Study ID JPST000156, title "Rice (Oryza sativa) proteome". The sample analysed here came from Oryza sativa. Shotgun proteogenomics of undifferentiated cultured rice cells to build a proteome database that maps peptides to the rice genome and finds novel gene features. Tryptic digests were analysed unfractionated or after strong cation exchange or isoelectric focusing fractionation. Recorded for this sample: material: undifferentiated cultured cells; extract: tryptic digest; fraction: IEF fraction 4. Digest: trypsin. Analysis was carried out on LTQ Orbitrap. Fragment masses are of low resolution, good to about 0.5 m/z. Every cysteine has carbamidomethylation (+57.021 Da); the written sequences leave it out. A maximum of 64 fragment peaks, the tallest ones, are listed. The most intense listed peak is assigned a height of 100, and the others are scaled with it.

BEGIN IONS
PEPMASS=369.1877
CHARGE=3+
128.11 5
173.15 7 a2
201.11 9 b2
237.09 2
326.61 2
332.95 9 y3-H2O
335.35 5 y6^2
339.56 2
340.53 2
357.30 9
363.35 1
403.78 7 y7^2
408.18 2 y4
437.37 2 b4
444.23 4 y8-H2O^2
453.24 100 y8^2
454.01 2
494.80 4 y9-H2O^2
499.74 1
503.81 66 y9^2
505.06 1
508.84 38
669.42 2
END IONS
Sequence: VTVHCTGFGK
Estimated probability: 99%
Alternatives: none in contention
Molecular formula: C48H76N14O14S | Calculated mass: 1104.5386 Da | Precursor error: +2.4 ppm | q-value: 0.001 | Order not fixed by the main ion series: C5-T6, G7-K10